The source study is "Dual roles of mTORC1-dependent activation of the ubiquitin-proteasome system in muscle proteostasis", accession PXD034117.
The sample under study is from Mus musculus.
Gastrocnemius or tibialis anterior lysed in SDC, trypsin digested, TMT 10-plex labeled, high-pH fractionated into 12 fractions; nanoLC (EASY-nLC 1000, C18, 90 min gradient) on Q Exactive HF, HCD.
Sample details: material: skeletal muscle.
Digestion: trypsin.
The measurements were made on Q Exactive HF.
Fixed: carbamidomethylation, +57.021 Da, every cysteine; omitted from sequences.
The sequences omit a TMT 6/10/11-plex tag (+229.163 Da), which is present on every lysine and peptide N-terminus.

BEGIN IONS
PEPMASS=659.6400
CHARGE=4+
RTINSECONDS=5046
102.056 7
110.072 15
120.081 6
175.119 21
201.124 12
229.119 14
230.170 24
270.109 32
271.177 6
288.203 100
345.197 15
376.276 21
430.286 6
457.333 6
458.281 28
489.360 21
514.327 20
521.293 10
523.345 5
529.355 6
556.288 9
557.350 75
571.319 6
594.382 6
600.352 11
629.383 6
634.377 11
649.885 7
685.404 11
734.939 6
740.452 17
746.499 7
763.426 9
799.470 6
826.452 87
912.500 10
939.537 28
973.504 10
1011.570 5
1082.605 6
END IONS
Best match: DIVPGDIVEVAVGDKVPADIR 45%; else DIVPGDIVEVAVGDKVPADLR 45%
Fragment ions for the first candidate:
102.06,immonium E
175.12,y1
201.12,int DI-CO
229.12,int DI
230.17,cleaved tag
270.11,int PGD
271.18,y2-NH3
288.20,y2
345.20,b1
430.29,a2
457.33,int KV
458.28,b2
514.33,y7++
529.36,a3
557.35,b3
571.32,y5
600.35,y9++
629.38,int VGDK
649.89,y10++
685.40,y11++
734.94,y12++
826.45,b6
939.54,b7